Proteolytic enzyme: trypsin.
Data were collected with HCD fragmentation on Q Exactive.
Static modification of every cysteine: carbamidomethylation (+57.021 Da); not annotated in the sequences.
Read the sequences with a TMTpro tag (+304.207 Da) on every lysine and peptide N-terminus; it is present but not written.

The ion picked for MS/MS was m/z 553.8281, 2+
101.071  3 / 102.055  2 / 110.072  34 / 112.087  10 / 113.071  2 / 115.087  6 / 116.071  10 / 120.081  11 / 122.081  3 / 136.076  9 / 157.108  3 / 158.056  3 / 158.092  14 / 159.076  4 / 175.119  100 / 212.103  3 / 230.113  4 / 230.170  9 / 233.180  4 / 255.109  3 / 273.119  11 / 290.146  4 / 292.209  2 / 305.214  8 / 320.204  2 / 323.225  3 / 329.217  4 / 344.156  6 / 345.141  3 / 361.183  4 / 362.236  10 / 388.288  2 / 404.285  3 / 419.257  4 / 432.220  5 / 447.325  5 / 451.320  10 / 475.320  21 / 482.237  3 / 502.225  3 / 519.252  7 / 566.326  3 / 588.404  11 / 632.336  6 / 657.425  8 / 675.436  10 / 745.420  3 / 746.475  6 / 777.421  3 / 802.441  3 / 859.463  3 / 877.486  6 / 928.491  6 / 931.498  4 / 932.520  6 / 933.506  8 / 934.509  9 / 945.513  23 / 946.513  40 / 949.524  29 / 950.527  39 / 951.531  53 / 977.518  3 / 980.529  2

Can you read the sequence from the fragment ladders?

Precursor neutral mass is 1105.642 Da (m/z 553.8281, charge state 2+).

Starting from water plus a proton (19.018), the y series reads from the C-terminus:
y1 175.119: +156.101 = R
y2 290.146: +115.027 = D
y3 361.183: +71.037 = A
y4 432.220: +71.037 = A
y5 519.252: +87.032 = S
y6 632.336: +113.084 = L/I
y7 745.420: +113.084 = L/I
Last y ion to MH+: 361.23 = G with the terminal +304.21

Here is the b series, read from the N-terminus and starting from a proton (1.007):
b1 362.236: +361.229 = G with the terminal +304.21
b2 475.320: +113.084 = L/I
b3 588.404: +113.084 = L/I
b4 675.436: +87.032 = S
b5 746.475: +71.039 = A
Interval from the last b ion to the full peptide (MH+ less H2O): 342.16 = a mass that would fit R + W

The spectrum is assigned to GIISAADR, calculated mass 1105.642 Da. Note that the steps do not separate L from I.

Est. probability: 0.99
Fragment assignments: 112.087 = Imm-R-NH3, 157.108 = y1-H2O+, 158.092 = y1-NH3+, 175.119 = y1+, 212.103 = SAA-H2O internal, 230.113 = SAA internal, 273.119 = y2-NH3+, 290.146 = y2+, 305.214 = cleaved tag, 344.156 = y3-NH3+, 345.141 = SAAD internal, 361.183 = y3+, 362.236 = b1+, 432.220 = y4+, 447.325 = a2+, 475.320 = b2+, 502.225 = y5-NH3+, 519.252 = y5+, 588.404 = b3+, 632.336 = y6+, 657.425 = b4-H2O+, 675.436 = b4+, 745.420 = y7+, 746.475 = b5+